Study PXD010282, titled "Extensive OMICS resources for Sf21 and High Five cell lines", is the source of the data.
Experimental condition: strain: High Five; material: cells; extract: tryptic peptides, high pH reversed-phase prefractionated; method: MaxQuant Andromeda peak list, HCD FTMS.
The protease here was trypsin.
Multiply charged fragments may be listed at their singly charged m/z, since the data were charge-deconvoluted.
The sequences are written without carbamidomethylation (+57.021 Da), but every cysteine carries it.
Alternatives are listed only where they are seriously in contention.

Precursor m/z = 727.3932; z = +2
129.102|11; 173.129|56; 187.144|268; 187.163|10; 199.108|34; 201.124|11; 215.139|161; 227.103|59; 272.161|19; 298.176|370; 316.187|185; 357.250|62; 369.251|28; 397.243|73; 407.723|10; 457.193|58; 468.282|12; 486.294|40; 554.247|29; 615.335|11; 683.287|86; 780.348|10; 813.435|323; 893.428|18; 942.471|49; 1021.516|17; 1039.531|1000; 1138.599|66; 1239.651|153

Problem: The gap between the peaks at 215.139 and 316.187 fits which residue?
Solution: The gap is 101.048, which matches threonine (T), residue mass 101.048.

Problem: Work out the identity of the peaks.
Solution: 129.102 y1-H2O, 173.129 internal TV-CO, 187.144 a2, 199.108 internal PT, 201.124 internal TV, 215.139 b2, 227.103 internal PE, 298.176 b3-H2O, 316.187 b3, 357.250 y3, 397.243 b4-H2O, 457.193 internal EPTE, 468.282 y4-H2O, 486.294 y4, 554.247 internal PEPTE, 615.335 y5, 683.287 internal PEPTEE, 813.435 y7, 942.471 y8, 1021.516 y9-H2O, 1039.531 y9, 1138.599 y10, 1239.651 y11

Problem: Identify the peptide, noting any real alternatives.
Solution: TITVPEPTEEPIK
Certainty: 99%

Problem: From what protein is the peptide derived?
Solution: Cell cycle checkpoint protein RAD17 isoform X1 (LOC113498911, A0A7E5W2W6, Trichoplusia ni), residues 47 to 59.